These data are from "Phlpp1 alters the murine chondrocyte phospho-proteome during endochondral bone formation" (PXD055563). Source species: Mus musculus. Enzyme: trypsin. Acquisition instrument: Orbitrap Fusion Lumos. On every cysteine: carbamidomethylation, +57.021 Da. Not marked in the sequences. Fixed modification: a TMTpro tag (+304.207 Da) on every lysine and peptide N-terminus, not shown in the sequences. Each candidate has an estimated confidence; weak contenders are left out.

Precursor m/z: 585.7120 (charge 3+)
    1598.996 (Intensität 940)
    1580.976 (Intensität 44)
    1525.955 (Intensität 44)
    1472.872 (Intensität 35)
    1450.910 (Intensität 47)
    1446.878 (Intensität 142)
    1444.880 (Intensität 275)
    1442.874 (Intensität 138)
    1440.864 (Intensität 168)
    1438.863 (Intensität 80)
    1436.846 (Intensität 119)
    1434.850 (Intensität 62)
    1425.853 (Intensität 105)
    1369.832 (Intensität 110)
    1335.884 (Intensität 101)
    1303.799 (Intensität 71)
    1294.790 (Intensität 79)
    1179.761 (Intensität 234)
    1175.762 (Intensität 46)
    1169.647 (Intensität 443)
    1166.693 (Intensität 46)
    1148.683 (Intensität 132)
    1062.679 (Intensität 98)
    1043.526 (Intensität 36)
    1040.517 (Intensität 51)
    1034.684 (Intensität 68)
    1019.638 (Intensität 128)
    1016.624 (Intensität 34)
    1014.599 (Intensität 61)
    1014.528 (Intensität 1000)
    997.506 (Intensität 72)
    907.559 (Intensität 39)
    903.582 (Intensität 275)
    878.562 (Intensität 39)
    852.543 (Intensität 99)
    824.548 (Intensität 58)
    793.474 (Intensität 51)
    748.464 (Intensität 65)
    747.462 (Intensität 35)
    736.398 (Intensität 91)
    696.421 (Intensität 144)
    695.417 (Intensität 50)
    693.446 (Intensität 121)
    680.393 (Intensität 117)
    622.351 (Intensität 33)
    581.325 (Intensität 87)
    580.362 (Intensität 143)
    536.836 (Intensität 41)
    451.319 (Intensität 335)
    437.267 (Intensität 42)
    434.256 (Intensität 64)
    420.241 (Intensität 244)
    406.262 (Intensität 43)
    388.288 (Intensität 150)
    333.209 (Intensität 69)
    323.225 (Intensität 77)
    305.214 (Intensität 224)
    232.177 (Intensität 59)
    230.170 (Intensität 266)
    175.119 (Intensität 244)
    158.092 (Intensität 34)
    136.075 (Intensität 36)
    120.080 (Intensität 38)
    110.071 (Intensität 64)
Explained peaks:
ion	m/z
y1	451.319
y2	580.362
y3	693.446
y5	903.582
y6	1335.884
b1	420.241
b2	852.543
b4	1062.679
b5	1175.762
a2	824.548
a4	1034.684
intact tag	305.214
Interpretation: DKLPLEK
Probability: 0.95
Mods: only the fixed ones
Formula: C62[13C]21H142N12[15N]6O21
Error: +1.0 ppm
Intensity explained: 21%
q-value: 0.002
Protein match: Histone acetyltransferase KAT2B (Kat2b, Q9JHD1)
Protein's organism: Mus musculus